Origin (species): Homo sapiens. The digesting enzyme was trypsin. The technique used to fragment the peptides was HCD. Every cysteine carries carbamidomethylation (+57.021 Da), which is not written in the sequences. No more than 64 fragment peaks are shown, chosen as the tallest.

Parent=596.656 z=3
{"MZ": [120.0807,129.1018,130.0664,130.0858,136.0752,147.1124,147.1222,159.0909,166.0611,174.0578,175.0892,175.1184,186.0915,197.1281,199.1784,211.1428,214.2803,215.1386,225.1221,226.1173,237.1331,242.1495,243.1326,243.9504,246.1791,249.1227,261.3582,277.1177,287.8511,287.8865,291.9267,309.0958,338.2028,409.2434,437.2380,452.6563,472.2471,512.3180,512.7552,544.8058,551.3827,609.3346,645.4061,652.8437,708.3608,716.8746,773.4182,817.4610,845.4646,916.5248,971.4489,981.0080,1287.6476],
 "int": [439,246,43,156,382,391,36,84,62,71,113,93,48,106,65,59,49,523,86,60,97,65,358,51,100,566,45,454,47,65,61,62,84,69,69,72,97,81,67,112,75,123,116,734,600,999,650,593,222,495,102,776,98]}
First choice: ELIQDTSRPPLEYVK, probability 99%
Modifications: none | Monoisotopic mass: 1786.9465 Da | Matched intensity: 54% | Bond coverage: 8 of 14 | Observed mass: 1786.946 Da | Residues the ladder does not order: E1-L2, D5-T6, S7-R8, P9-E12
Labelled peaks:
129.1018: y1-H2O
130.0858: y1-NH3
136.0752: Imm-Y
147.1124: y1
211.1428: int(PL)
215.1386: a2
225.1221: b2-H2O
242.1495: int(IQ)
243.1326: b2
246.1791: y2
338.2028: b3-H2O
409.2434: y3
437.2380: int(PPLE)
472.2471: b8 2+
544.8058: y9 2+
652.8437: y11 2+
708.3608: y12-NH3 2+
716.8746: y12 2+
773.4182: y13 2+
845.4646: y7
1287.6476: y11-NH3